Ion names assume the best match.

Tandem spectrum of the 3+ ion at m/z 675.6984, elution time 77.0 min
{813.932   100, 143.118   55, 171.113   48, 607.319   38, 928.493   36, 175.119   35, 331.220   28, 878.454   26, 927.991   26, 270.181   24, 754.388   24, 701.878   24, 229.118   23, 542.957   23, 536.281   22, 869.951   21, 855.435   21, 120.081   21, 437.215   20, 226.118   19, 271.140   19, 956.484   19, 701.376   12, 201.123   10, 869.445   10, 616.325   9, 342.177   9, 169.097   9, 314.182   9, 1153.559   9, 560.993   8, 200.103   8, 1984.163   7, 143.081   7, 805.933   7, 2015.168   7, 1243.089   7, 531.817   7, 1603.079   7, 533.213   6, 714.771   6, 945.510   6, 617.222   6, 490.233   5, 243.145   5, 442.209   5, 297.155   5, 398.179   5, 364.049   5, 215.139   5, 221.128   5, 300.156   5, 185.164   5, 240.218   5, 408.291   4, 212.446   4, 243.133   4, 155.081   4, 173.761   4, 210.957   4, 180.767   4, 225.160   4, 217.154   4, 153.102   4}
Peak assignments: 175.119 is y1; 331.220 is y2; 616.325 is y10^2; 701.376 is y12^2; 813.932 is y14^2; 878.454 is y15^2; 927.991 is y16^2; 171.113 is b2; 270.181 is b3; 437.215 is y7-NH3^2; 869.445 is y15-H2O^2; 153.102 is b2-H2O; 143.118 is a2; 169.097 is internal-AP; 201.123 is internal-VE-CO; 215.139 is internal-IE-CO; 226.118 is internal-PQ; 229.118 is internal-VE; 243.133 is internal-IE; 300.156 is internal-GIE; 120.081 is immonium F; 869.951 is y15-H2O^2+i; 928.493 is y16^2+i
Sequence: GIVEPQGIELVEAPFDRR (confidence 90%)
PTMs: none
Elemental formula: C90H145N25O28
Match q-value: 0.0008
From protein: Probable glycine dehydrogenase (decarboxylating) subunit 1 (gcvPA, A0A2K8UD44)
Protein's organism: Candidatus Thiodictyon
Residues the ladder does not order: G1-I2, P5-Q6, G7-I8, E9-D16
Likely interfering peptide: AAAGAPMGGVANTTTFAVFDR (3+, m/z 675.67): 143.081 is b2; 271.140 is b4; 342.177 is b5; 536.281 is y4; 607.319 is y5; 754.388 is y6; 855.435 is y7; 956.484 is y8

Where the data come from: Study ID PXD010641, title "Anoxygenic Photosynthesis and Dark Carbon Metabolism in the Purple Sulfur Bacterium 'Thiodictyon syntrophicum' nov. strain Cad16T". This one is from Candidatus Thiodictyon syntrophicum str. Cad16. Conditions of this sample: strain: Cad16T; genome: GCA_002813775.1; material: cells from in situ dialysis bag culture; medium: autotrophic Pfennig's medium II; setting: Lake Cadagno chemocline, in situ. Digestion: trypsin. MS instrument: Q Exactive | fragmentation: HCD.